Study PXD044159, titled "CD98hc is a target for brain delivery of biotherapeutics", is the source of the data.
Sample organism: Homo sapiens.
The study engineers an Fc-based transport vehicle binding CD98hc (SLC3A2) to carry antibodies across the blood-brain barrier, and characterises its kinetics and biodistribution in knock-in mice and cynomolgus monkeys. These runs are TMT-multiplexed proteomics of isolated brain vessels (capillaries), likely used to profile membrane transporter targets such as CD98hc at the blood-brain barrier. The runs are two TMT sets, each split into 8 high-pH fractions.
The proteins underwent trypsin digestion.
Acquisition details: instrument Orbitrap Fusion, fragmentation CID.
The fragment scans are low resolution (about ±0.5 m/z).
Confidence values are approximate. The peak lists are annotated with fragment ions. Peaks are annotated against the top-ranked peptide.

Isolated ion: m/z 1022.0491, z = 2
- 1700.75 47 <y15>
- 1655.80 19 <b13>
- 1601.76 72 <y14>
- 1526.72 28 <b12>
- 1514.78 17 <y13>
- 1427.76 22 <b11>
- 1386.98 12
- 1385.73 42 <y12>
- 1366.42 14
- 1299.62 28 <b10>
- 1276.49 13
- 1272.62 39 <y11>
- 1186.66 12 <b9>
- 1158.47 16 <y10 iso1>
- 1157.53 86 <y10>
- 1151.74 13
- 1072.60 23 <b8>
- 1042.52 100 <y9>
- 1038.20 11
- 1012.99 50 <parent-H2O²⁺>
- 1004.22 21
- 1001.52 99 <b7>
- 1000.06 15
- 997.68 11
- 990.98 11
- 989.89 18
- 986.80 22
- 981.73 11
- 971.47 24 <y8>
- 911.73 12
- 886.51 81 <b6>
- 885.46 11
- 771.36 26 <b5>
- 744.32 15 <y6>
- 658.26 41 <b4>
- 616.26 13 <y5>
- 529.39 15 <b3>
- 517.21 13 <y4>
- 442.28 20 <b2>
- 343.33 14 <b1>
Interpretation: (tmt)-LVSELDDANLQVENVR (near certain)
Chemical formula: C84[13C]4H148N23[15N]O31
Calculated mass: 2042.0847 Da
Precursor mass error: -0.5 ppm
Matched intensity: 83%
Cleavages seen: 13 of 15
Protein match: Utrophin (UTRN, P46939)
Measured neutral mass: 2042.084 Da